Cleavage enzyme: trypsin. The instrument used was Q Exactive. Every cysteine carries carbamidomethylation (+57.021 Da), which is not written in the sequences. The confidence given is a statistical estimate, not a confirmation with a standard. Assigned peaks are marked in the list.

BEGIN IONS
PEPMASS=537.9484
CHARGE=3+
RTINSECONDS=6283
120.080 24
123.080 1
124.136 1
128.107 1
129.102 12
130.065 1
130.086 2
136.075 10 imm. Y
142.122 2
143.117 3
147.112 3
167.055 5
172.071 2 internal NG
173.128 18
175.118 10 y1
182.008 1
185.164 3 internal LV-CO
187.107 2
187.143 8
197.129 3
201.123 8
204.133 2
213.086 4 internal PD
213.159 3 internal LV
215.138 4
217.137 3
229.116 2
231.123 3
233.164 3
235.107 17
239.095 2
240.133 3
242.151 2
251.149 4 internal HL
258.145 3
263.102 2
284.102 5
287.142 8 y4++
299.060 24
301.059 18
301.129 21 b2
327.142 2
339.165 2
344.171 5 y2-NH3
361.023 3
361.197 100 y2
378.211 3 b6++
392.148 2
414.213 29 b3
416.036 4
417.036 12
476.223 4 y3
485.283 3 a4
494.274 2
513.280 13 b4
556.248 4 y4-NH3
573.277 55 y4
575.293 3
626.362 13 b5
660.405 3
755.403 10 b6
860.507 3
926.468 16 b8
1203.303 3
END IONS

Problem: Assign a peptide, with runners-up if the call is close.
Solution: YHLVLENGLPDWR 0.99

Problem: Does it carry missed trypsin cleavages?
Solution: Zero.